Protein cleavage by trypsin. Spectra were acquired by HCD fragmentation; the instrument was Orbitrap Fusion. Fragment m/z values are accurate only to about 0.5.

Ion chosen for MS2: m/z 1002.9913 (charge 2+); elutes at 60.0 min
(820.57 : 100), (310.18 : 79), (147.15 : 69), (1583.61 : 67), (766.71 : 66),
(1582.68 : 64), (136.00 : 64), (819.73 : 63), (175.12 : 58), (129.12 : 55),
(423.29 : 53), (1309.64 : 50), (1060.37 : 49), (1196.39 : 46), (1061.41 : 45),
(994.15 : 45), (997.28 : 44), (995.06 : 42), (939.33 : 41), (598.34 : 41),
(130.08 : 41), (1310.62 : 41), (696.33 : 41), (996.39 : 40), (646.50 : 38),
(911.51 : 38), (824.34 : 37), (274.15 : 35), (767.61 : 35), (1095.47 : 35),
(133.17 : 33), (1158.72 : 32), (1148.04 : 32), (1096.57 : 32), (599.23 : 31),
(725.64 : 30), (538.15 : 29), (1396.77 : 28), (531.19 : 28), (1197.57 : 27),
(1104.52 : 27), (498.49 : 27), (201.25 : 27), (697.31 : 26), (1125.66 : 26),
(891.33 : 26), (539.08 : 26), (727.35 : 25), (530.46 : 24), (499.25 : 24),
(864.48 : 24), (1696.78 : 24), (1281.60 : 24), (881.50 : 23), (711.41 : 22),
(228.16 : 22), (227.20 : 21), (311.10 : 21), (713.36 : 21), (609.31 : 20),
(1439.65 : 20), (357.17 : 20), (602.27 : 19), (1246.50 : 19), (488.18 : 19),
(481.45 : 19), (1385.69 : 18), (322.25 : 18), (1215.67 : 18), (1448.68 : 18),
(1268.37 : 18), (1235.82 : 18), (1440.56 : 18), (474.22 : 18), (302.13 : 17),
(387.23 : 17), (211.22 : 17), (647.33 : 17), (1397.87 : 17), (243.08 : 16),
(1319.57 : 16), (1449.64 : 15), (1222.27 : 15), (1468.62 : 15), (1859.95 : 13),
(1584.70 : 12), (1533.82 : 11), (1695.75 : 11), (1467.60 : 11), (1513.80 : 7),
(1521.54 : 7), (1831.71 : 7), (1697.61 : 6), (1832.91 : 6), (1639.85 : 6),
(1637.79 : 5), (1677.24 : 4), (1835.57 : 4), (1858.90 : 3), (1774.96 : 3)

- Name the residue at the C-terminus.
  Lysine, written K.

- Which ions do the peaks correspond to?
  147.15  y1
310.18  y2
423.29  y3
609.31  y5
696.33  y6
711.41  b5
996.39  b8
1309.64  b11
1396.77  b12
1467.60  b13
1582.68  b14
1695.75  b15
1858.90  b16
129.12  y1-H2O
864.48  b7-H2O
1281.60  a11
538.15  b4-NH3 or y4
994.15  precursor-H2O^2
136.00  Y immonium
1310.62  b11 M+1
1397.87  b12 M+1
1583.61  b14 M+1

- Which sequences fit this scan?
  (-17.03)-QWQERGNNLTVSADLYK, 0.99